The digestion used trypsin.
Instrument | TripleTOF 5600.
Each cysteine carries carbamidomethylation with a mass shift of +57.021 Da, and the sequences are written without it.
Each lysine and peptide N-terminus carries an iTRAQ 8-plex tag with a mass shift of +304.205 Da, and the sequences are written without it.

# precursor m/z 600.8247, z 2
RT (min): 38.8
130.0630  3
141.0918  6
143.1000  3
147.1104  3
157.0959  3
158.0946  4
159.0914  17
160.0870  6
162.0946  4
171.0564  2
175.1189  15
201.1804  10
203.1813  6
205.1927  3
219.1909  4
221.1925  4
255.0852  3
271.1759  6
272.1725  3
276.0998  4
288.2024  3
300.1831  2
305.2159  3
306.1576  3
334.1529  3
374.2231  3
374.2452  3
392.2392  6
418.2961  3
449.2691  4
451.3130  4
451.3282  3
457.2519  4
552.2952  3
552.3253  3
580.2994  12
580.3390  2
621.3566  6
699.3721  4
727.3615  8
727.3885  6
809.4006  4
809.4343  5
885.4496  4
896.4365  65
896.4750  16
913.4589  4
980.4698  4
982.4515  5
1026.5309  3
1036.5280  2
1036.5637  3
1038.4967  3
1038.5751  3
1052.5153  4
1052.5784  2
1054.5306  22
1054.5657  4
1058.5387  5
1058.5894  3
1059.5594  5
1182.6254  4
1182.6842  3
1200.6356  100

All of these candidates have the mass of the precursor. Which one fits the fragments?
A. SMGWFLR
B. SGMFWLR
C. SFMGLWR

Best fit: B

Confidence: 0.99
Marked peaks:
- 158.0946: y1-17
- 159.0914: Imm-W
- 175.1189: y1
- 271.1759: y2-17
- 288.2024: y2
- 392.2392: b1
- 449.2691: b2
- 457.2519: y3-17
- 580.2994: b3
- 621.3566: y4
- 727.3885: b4
- 809.4006: y6
- 913.4589: b5
- 1026.5309: b6